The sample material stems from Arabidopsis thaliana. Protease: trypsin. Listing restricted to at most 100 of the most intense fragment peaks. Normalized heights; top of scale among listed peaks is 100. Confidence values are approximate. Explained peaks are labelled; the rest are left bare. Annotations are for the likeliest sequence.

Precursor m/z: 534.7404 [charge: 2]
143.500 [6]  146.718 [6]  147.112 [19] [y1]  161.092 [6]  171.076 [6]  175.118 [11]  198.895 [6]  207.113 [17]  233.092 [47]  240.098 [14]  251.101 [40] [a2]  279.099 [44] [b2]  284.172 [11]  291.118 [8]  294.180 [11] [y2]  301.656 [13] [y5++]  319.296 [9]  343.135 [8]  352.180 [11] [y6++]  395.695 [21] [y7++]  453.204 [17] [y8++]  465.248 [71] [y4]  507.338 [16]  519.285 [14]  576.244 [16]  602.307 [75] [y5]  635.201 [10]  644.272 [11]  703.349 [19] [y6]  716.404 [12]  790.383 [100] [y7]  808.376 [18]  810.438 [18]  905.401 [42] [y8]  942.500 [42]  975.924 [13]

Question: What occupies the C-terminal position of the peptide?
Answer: Lysine, written K.

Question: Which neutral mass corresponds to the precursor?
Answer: 1067.466 Da. Working: subtract the proton mass 1.00728 from the m/z, then multiply by 2.

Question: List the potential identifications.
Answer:
#1 YDSTHGNFK, probability 0.99

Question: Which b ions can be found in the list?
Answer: b2.

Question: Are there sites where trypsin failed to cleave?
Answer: Missed sites: 0.

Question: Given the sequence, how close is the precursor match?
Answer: Error in ppm: -0.9 (calculated m/z 534.7409).